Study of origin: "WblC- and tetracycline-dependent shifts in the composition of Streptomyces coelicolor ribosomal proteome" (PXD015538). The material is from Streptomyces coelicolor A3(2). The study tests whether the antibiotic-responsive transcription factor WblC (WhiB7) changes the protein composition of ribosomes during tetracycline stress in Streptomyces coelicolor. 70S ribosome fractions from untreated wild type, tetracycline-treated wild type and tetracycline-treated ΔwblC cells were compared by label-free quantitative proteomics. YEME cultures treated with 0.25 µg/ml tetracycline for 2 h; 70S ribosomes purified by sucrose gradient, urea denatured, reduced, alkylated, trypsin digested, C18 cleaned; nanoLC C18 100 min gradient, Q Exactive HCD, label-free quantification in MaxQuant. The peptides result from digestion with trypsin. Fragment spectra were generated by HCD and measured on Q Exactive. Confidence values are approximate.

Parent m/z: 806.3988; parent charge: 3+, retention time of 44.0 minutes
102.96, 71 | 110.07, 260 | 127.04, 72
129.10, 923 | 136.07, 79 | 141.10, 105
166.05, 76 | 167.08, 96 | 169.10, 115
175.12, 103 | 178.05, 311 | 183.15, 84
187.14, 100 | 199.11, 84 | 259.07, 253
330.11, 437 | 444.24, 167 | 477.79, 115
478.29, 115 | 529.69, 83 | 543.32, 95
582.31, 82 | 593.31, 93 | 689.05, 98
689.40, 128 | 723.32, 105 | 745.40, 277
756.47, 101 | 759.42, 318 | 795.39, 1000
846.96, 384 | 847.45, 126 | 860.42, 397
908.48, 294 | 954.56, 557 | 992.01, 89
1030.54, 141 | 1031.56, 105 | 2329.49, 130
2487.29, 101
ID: KSVHEPMETGYKAVDAMTPIGR
Probability: 0.60
Identified fragments: y(1) (175.12); y(5) (543.32); y(7) (745.40); y(8) (860.42); y(10) (1030.54); b(2)-NH3 (199.11); immonium H (110.07); immonium Y (136.07)